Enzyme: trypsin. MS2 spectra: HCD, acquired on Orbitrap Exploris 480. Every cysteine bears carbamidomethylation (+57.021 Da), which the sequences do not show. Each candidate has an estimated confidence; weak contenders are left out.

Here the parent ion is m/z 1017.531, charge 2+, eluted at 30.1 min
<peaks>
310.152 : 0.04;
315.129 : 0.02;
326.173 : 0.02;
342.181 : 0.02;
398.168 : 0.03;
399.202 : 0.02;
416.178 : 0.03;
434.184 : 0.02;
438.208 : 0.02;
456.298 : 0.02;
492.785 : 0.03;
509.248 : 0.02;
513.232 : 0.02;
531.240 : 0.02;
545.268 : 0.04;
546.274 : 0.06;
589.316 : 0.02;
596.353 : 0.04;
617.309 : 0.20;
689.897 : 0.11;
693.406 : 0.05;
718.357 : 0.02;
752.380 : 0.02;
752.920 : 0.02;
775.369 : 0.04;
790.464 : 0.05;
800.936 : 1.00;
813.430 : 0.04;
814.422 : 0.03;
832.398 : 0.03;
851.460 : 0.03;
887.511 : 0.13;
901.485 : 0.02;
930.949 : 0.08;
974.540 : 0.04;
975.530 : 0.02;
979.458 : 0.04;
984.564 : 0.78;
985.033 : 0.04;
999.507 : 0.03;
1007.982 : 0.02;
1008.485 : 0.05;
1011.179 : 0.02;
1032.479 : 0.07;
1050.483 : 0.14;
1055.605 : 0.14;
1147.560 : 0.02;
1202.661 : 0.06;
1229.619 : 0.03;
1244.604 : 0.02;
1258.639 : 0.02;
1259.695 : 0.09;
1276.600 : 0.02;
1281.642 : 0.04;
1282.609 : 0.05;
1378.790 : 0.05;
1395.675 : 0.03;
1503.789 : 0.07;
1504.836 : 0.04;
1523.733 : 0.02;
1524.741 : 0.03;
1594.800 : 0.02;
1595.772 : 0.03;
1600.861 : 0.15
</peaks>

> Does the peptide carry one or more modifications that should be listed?
No, none.

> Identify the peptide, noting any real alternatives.
SSSATPPFGFAPPPPPPVQR
Match confidence: 99%

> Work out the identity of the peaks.
b4-H2O 315.129
int(PPF) 342.181
int(PPFG) 399.202
b5-H2O 416.178
b5 434.184
b6-H2O 513.232
b6 531.240
int(PPFGF) 546.274
y5 596.353
int(PPFGFA) 617.309
y6 693.406
b8 775.369
y7 790.464
y15²⁺ 800.936
b9 832.398
y16²⁺ 851.460
y8 887.511
b10 979.458
y9 984.564
b11-H2O 1032.479
b11 1050.483
y10 1055.605
b12 1147.560
y11 1202.661
b13 1244.604
y12 1259.695
y14 1503.789
y15 1600.861

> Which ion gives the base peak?
At m/z 800.936 the ion is y15²⁺, which denotes the last 15 residues (PPFGFAPPPPPPVQR), charge 2+.